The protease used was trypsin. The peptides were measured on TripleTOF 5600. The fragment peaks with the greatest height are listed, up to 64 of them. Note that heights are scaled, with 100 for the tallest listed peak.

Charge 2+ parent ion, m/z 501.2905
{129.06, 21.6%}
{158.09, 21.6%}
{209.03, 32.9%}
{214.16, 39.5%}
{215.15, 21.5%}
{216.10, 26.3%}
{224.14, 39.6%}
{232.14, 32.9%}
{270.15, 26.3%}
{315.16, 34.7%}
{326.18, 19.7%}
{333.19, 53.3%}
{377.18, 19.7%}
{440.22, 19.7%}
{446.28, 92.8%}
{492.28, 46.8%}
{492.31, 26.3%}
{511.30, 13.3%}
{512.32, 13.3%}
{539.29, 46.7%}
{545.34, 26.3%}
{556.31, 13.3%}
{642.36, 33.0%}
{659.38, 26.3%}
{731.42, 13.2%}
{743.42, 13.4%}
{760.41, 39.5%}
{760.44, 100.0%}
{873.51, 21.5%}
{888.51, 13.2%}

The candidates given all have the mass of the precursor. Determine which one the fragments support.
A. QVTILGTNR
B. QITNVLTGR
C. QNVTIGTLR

The peptide is QITNVLTGR (B).

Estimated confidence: secure
Labelled peaks: 214.16 a2; 224.14 b2-18; 232.14 y2; 326.18 b3-17; 333.19 y3; 440.22 b4-17; 446.28 y4; 492.28 parent-18(2+); 539.29 b5-17; 545.34 y5; 556.31 b5; 642.36 y6-17; 659.38 y6; 743.42 y7-17; 760.44 y7; 873.51 y8